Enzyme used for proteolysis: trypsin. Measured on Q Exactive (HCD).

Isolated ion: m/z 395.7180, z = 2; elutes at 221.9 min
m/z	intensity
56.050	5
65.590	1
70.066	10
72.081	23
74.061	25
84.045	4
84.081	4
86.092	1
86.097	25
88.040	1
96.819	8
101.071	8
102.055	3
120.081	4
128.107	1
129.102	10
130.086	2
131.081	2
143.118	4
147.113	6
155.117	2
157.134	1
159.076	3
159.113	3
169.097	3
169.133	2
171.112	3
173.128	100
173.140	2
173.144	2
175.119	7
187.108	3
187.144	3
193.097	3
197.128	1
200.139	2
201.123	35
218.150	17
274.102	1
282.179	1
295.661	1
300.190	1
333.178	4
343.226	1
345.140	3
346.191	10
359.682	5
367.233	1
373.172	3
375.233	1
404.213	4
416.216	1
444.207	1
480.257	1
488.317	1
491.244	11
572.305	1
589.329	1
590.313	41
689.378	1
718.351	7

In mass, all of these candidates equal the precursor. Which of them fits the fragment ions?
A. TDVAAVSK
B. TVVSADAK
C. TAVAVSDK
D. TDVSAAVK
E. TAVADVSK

The peptide is TVVSADAK (B). The counts of b and y ions that match are 2 for A, 10 for B, 2 for C, 2 for D and 2 for E.

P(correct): 0.99
Ion assignments: [(173.13, "a2"), (590.31, "y6"), (201.12, "b2"), (74.06, "a1"), (72.08, "immonium V"), (218.15, "y2"), (491.24, "y5"), (129.10, "y1-H2O"), (147.11, "y1"), (333.18, "y3"), (404.21, "y4"), (84.08, "immonium K-NH3"), (187.11, "int VS"), (159.08, "int SA"), (159.11, "int VS-CO"), (345.14, "int SADA"), (169.10, "int VS-H2O"), (373.17, "int VSAD"), (131.08, "int SA-CO"), (200.14, "y2-H2O"), (130.09, "y1-NH3"), (689.38, "y7"), (300.19, "b3"), (282.18, "b3-H2O"), (88.04, "immonium D"), (274.10, "int SAD"), (295.66, "y6++"), (572.31, "y6-H2O")]